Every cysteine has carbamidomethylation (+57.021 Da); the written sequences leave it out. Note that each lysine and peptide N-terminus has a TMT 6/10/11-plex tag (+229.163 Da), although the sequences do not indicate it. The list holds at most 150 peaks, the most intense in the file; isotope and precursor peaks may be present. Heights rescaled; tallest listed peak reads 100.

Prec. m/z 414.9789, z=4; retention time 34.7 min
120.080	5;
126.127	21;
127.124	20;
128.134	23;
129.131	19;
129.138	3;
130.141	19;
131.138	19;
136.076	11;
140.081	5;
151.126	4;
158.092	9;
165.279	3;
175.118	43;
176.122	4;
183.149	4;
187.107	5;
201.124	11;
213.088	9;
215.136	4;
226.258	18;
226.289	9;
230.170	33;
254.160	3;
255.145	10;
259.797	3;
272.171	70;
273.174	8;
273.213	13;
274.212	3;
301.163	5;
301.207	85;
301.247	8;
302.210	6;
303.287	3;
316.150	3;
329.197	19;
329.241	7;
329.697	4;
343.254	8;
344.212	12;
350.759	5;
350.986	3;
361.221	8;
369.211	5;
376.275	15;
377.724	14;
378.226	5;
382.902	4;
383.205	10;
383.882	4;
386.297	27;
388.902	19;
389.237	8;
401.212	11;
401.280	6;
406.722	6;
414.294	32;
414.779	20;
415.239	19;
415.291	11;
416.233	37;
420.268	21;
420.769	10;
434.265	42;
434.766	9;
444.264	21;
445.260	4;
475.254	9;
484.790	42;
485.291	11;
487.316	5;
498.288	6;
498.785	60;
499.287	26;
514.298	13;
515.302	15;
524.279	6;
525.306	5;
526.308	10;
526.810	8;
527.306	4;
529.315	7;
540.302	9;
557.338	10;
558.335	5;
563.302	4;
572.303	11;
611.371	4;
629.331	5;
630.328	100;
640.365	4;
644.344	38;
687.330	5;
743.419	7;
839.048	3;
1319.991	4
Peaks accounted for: 126.127 -> reporter ion; 127.124 -> reporter ion; 128.134 -> reporter ion; 129.131 -> reporter ion; 129.138 -> reporter ion; 130.141 -> reporter ion; 131.138 -> reporter ion; 158.092 -> y1-NH3; 175.118 -> y1; 176.122 -> y1 isotope; 230.170 -> tag ion; 254.160 -> y2-H2O; 255.145 -> y2-NH3; 272.171 -> y2; 273.174 -> y2 isotope; 301.247 -> a1; 329.197 -> b4++; 329.241 -> b1; 329.697 -> b4++ isotope; 369.211 -> b5-NH3++; 377.724 -> b5++; 378.226 -> b5++ isotope; 383.205 -> y3-H2O; 401.212 -> y3; 434.265 -> b6++; 434.766 -> b6++ isotope; 444.264 -> b2; 498.785 -> b7++; 499.287 -> b7++ isotope; 514.298 -> y4; 563.302 -> b8-H2O++; 572.303 -> b8++; 640.365 -> b4-NH3
Top candidate: VN[+0.9840]GRPLEM[+15.9949]IEPR - 99%
PTMs: deamidation on N2 and oxidation on M8
Elemental formula: C68[13C]4H122N19[15N]O22S
Calculated mass: 1655.8868 Da
Mass error: -0.2 ppm
Backbone bonds with an ion: 10 of 11
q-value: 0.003
Protein: Small ribosomal subunit protein uS9 (RPS16, P62249)
Residues: 34-45

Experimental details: This sample is of Homo sapiens origin. The sample: strain: SaOS-2; material: osteosarcoma cells; tmt mix: MST4 overexpression and empty vector control, three replicates each. Digestion: trypsin. Acquisition details: instrument Orbitrap Fusion, fragmentation HCD.